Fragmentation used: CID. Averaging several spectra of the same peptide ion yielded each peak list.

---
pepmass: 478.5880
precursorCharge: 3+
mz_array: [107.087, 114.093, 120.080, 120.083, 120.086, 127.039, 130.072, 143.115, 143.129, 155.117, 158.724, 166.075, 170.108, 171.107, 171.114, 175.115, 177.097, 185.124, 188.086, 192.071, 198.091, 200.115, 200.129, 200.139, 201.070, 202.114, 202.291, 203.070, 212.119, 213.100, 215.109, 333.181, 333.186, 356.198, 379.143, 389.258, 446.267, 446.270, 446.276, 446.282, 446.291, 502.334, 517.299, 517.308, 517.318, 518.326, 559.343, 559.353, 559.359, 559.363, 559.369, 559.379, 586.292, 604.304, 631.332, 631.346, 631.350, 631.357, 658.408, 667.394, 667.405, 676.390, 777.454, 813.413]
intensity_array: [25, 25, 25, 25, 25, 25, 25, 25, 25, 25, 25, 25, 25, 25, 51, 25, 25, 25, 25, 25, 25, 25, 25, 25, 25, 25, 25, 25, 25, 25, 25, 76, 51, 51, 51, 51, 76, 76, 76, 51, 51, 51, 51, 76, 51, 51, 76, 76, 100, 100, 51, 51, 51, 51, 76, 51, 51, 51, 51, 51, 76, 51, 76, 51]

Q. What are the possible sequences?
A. NIQTFAQNALASR
ID confidence: 0.99

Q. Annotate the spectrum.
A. 120.08 [imm. F], 175.12 [y1], 200.14 [a2], 333.19 [y3], 356.20 [b3], 446.27 [y4], 517.31 [y5], 586.29 [b5-H2O], 604.30 [b5], 631.35 [y6], 813.41 [y8-NH3]

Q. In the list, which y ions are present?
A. y1, y3, y4, y5 and y6.

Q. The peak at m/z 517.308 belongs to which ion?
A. mz=517.308; ion=y5; description=the last 5 residues (ALASR), charge 1+